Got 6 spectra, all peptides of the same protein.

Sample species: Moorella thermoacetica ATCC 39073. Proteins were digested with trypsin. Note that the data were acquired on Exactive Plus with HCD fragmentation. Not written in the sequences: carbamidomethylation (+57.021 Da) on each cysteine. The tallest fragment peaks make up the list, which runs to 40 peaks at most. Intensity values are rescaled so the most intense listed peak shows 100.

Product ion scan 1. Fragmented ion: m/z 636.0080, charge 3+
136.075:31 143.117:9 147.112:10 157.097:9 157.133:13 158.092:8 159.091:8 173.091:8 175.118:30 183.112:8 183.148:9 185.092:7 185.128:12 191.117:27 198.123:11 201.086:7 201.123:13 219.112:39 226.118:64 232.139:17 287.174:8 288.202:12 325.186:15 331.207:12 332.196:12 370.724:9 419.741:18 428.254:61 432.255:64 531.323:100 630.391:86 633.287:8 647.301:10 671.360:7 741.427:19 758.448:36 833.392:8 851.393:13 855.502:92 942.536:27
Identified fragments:
y1+ +R 175.118
y2+ +G 232.139
y3+ +V 331.207
y4+ +T 432.255
y5+ +V 531.323
y6+ +V 630.391
y7+ +Q 758.448
y8+ +P 855.502
y8++ 428.254
y9+ +S 942.536
b2+ +FA 219.112
b3+ +L 332.196
b6+ +AED 647.301
b8+ +FG 851.393
y1-NH3+ 158.092
y7-NH3+ 741.427
y7-H2O++ 370.724
y8-NH3++ 419.741
a2+ 191.117
VG internal 157.097
AL-CO internal 157.133
AE-CO internal 173.091
LS-H2O internal 183.112
SP internal 185.092
AL internal 185.128
PQ-CO internal 198.123
AE internal 201.086
LS internal 201.123
PQ internal 226.118
PQV internal 325.186
Putative peptide: FALAEDFGLSPQVVTVGR
Confidence: firm, 99%
Other possibilities: none close

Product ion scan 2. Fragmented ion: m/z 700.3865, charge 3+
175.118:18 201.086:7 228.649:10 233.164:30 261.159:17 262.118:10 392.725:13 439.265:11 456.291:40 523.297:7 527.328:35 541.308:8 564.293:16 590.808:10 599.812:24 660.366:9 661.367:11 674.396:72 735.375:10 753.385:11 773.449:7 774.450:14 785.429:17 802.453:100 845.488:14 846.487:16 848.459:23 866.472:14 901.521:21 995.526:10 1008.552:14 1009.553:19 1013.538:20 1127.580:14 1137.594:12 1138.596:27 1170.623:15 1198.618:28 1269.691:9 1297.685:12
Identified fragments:
y1+ +R 175.118
y4+ +PAI 456.291
y4++ 228.649
y5+ +A 527.328
y6+ +F 674.396
y7+ +Q 802.453
y8+ +V 901.521
b2+ +EA 201.086
b5+ +LAR 541.308
b7+ +PD 753.385
b8+ +L 866.472
b9+ +F 1013.538
b10+ +N 1127.580
b10++ 564.293
b11+ +A 1198.618
b11++ 599.812
b12+ +V 1297.685
y4-NH3+ 439.265
y7-NH3+ 785.429
b5-H2O+ 523.297
b7-H2O+ 735.375
b8-H2O+ 848.459
b9-H2O+ 995.526
b11-H2O++ 590.808
a11+ 1170.623
a12+ 1269.691
LF-CO internal 233.164
LF internal 261.159
FN internal 262.118
Putative peptide: EALARPDLFNAVQFAPAIR
Confidence: firm, 99%
Other possibilities: none close

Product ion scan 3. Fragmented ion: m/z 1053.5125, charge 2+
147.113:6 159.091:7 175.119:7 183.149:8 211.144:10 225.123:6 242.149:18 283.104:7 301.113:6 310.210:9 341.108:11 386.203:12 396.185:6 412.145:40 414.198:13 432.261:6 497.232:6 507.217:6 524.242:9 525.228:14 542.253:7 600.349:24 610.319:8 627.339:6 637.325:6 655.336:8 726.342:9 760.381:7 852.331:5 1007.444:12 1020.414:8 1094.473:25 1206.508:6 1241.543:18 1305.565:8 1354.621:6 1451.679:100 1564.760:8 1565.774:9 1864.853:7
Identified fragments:
y1+ +K 147.113
y3+ +WV 432.261
y5+ +PA 600.349
y6+ +C 760.381
y8+ +SC 1007.444
y9+ +S 1094.473
y10+ +F 1241.543
y11+ +L 1354.621
y12+ +P 1451.679
y12++ 726.342
y13+ +L 1564.760
y17+ 1864.853
b2+ +LQ 242.149
b4+ +GD 414.198
b6+ +GA 542.253
b7+ +L 655.336
b2-NH3+ 225.123
b4-H2O+ 396.185
b6-H2O+ 524.242
b6-NH3+ 525.228
b7-H2O+ 637.325
a4+ 386.203
LP-CO internal 183.149
LP internal 211.144
QGD internal 301.113
imm. W 159.091
y13+ isotope 1565.774
Putative peptide: LQGDGALPLFSSCCPAWVK
Confidence: firm, 99%
Other possibilities: none close

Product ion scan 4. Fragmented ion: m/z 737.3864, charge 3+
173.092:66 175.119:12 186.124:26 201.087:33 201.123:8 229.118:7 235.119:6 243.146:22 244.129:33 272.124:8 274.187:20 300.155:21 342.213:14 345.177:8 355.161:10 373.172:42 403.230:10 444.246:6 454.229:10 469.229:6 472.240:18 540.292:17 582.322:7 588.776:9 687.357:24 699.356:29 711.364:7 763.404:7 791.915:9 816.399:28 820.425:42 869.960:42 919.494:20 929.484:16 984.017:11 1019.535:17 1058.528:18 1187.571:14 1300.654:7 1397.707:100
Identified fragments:
y1+ +R 175.119
y2+ +V 274.187
y3+ +E 403.230
y4+ +H 540.292
y5+ +F 687.357
y6+ +E 816.399
y7+ +I 929.484
y8+ +E 1058.528
y9+ +E 1187.571
y10+ +L 1300.654
y11+ +P 1397.707
y11++ 699.356
y12++ +K 763.404
y13++ +G 791.915
y14++ +G 820.425
y15++ +V 869.960
y16++ +V 919.494
y17++ +E 984.017
y18++ +A 1019.535
b2+ +TA 173.092
b3+ +A 244.129
b4+ +E 373.172
b5+ +V 472.240
b4-H2O+ 355.161
b5-H2O+ 454.229
a4+ 345.177
a5+ 444.246
GK internal 186.124
AE internal 201.087
EV-CO internal 201.123
EV internal 229.118
GGK internal 243.146
AAE internal 272.124
AEV internal 300.155
VGGK internal 342.213
PLEE internal 469.229
Putative peptide: TAAEVVGGKPLEEIEFHEVR
Confidence: firm, 99%
Other possibilities: none close

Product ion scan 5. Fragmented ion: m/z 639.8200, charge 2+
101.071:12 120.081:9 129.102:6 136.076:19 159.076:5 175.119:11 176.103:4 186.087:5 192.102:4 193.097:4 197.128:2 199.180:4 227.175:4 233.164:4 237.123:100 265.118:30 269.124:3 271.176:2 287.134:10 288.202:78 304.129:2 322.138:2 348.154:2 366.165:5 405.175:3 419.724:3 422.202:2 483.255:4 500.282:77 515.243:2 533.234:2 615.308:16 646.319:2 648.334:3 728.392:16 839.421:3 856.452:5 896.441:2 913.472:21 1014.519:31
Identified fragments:
y1+ +R 175.119
y2+ +L 288.202
y4+ +PD 500.282
y5+ +D 615.308
y6+ +L 728.392
y7+ +Q 856.452
y8+ +G 913.472
y9+ +T 1014.519
b2+ +TY 265.118
b3+ +T 366.165
y2-NH3+ 271.176
y4-NH3+ 483.255
y7-NH3+ 839.421
y7-H2O++ 419.724
y8-NH3+ 896.441
b3-H2O+ 348.154
b4-H2O+ 405.175
b5-H2O+ 533.234
b6-H2O+ 646.319
a2+ 237.123
TG internal 159.076
GQ internal 186.087
TGQ-H2O internal 269.124
TGQ internal 287.134
YTG-H2O internal 304.129
YTG internal 322.138
imm. Q 101.071
imm. Y 136.076
Putative peptide: TYTGQLDPDLR
Confidence: firm, 99%
Other possibilities: none close

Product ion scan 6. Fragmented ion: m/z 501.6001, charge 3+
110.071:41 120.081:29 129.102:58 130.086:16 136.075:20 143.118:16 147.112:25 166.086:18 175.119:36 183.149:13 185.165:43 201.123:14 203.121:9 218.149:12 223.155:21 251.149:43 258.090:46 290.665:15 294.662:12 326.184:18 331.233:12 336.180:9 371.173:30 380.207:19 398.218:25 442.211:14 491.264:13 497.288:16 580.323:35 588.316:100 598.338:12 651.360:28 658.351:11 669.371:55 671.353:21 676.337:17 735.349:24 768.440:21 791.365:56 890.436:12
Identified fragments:
y1+ +K 147.112
y2+ +A 218.149
y3+ +I 331.233
y4+ +C 491.264
y5+ +P 588.316
y5++ 294.662
y6+ +M(+15.99) 735.349
b2+ +HL 251.149
b3+ +F 398.218
b4+ +V 497.288
b5+ +T 598.338
b6+ +A 669.371
b7+ +V 768.440
y1-H2O+ 129.102
y1-NH3+ 130.086
y2-NH3+ 201.123
y6-CH4SO+ 671.353
b3-H2O+ 380.207
b5-H2O+ 580.323
b5-H2O++ 290.665
b6-H2O+ 651.360
b6-H2O++ 326.184
a2+ 223.155
PC internal 258.090
PCI internal 371.173
PCIA internal 442.211
imm. H 110.071
imm. F 120.081
Putative peptide: HLFVTAVM(+15.99)PCIAK
Confidence: firm, 99%
Other possibilities: none close

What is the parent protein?
Ferredoxin hydrogenase (Moth_1883, Q2RHA6).

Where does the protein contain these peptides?
EALARPDLFNAVQFAPAIR (95-113), FALAEDFGLSPQVVTVGR (114-131), LQGDGALPLFSSCCPAWVK (166-184), TYTGQLDPDLR (213-223), HLFVTAVMPCIAK (226-238), TAAEVVGGKPLEEIEFHEVR (310-329).

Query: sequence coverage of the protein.
In residues: 100 of 460, or 22%.